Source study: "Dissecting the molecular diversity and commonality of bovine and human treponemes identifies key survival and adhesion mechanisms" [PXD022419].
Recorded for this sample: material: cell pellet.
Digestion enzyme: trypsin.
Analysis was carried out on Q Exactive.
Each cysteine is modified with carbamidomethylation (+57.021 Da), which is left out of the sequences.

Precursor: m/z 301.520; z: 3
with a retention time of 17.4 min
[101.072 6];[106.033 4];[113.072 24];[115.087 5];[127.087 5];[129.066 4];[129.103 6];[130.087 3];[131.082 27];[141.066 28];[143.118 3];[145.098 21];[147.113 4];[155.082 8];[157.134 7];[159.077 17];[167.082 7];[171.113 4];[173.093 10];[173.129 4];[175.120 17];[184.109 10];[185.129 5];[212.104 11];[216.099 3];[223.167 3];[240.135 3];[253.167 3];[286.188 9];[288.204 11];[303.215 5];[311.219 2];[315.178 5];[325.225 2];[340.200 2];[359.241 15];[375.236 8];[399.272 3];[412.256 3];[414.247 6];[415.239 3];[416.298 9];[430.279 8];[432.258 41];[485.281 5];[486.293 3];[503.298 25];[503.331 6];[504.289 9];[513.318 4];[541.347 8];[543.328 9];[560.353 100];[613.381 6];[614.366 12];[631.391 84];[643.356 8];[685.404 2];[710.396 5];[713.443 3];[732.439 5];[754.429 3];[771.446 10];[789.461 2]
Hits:
  IGTAGSLRK: 0.99
PTMs: none
Chemical formula: C38H71N13O12
Calculated mass: 901.5345 Da
Share of listed intensity explained: 42%
Protein match: Uridine phosphorylase (deoD, A0A0B7GV64)
Position in protein: 88-96
Stretches of unproven order: none
Peak annotations:
m/z 129.103: y1-H2O+
m/z 130.087: y1-NH3+
m/z 143.118: a2+
m/z 147.113: y1+
m/z 171.113: b2+
m/z 216.099: int AGS
m/z 286.188: y2-NH3+
m/z 303.215: y2+
m/z 399.272: y3-NH3+
m/z 414.247: int GSLR
m/z 416.298: y3+
m/z 503.331: y4+
m/z 543.328: y5-NH3+
m/z 560.353: y5+
m/z 613.381: y6-H2O+
m/z 614.366: y6-NH3+
m/z 631.391: y6+
m/z 732.439: y7+
m/z 771.446: y8-H2O+
m/z 789.461: y8+